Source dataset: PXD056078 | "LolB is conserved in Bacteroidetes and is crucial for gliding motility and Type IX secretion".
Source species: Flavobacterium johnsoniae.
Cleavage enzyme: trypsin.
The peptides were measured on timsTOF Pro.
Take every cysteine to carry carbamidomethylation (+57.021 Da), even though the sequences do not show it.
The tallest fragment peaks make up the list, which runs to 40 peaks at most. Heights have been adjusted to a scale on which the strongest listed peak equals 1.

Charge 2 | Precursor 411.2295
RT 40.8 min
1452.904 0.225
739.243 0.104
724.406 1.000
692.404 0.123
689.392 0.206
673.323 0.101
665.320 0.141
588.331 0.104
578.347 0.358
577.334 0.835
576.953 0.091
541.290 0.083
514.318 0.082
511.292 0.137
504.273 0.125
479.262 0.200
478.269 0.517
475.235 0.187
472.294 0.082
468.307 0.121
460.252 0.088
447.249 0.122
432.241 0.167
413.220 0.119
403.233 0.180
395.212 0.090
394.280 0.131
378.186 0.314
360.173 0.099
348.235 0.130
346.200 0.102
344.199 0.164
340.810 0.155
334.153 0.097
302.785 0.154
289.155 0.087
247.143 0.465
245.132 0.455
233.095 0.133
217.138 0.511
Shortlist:
- PFVMISK (0.90)
Elemental formula: C39H64N8O9S
Calculated monoisotopic mass: 820.4517 Da
Mass error: -8.8 ppm
Share of listed intensity explained: 43%
Cleavages seen: 5 of 6
Source protein: Acetyl-coenzyme A carboxylase carboxyl transferase subunit beta (accD, A5FJY2)
Position in protein: 156-162
Taxon: Flavobacterium johnsoniae
Neutral mass: 820.444 Da
Specificity: one end was not made by the enzyme
Order taken from the database: S6-K7
Explained peaks:
1452.904 0.225 [?]
739.243 0.104 [?]
724.406 1.000 [y6]
692.404 0.123 [?]
689.392 0.206 [?]
673.323 0.101 [?]
665.320 0.141 [?]
588.331 0.104 [b5]
578.347 0.358 [?]
577.334 0.835 [y5]
576.953 0.091 [?]
541.290 0.083 [?]
514.318 0.082 [?]
511.292 0.137 [?]
504.273 0.125 [?]
479.262 0.200 [?]
478.269 0.517 [y4]
475.235 0.187 [b4]
472.294 0.082 [?]
468.307 0.121 [?]
460.252 0.088 [y4-H2O]
447.249 0.122 [?]
432.241 0.167 [?]
413.220 0.119 [?]
403.233 0.180 [?]
395.212 0.090 [?]
394.280 0.131 [?]
378.186 0.314 [int(FVM)]
360.173 0.099 [?]
348.235 0.130 [?]
346.200 0.102 [?]
344.199 0.164 [b3]
340.810 0.155 [?]
334.153 0.097 [?]
302.785 0.154 [?]
289.155 0.087 [?]
247.143 0.465 [?]
245.132 0.455 [b2]
233.095 0.133 [?]
217.138 0.511 [?]